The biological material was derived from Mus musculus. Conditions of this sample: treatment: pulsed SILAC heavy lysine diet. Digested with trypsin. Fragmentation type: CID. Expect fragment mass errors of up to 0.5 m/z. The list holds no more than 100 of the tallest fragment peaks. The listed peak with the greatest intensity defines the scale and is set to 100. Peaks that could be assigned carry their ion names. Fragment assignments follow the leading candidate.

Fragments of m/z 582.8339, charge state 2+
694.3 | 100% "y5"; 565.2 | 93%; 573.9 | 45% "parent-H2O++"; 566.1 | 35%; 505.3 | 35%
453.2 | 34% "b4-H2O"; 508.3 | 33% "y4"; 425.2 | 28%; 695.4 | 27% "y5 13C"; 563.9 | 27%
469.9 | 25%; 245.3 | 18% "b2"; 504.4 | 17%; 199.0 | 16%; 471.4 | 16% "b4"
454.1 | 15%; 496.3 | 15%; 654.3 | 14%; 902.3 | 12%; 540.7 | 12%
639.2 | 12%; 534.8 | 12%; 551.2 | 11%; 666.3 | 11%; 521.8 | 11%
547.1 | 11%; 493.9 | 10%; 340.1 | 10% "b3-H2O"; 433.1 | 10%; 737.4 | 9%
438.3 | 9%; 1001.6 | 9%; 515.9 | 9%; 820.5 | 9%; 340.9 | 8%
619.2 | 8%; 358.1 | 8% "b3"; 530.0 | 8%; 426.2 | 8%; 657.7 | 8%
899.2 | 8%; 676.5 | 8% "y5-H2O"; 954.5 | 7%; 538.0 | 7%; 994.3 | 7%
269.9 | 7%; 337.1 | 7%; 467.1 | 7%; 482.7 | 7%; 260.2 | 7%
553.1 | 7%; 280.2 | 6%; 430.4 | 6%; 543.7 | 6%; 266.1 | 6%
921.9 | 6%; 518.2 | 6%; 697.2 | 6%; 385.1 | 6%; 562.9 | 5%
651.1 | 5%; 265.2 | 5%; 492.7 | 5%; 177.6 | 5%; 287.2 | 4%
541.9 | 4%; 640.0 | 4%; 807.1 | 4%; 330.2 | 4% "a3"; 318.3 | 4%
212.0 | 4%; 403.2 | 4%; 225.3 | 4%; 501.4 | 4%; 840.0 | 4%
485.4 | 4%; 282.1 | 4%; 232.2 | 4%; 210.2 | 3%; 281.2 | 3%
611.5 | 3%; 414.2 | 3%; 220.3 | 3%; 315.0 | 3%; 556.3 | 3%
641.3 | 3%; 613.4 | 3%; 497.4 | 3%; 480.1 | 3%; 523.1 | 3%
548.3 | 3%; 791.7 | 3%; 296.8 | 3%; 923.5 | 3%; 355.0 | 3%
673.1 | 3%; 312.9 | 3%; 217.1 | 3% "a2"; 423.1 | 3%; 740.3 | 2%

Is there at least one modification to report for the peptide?
Yes, a heavy SILAC label on K9.

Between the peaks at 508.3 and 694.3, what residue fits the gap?
Observed difference: 186.0. Matching residue: tryptophan (W). Residue mass: 186.1.

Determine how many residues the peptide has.
Residue count: 9.

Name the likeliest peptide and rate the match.
EDLIWEILK(+6)
Confidence in the match: 99%

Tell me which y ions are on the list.
y4 and y5.

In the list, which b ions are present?
b2, b3 and b4.

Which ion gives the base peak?
Identity of m/z 694.3: y5 - the last 5 residues (WEILK), charge 1+.

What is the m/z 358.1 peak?
The peak at m/z 358.1 is assigned to b3, which represents the first 3 residues (EDL), charge 1+.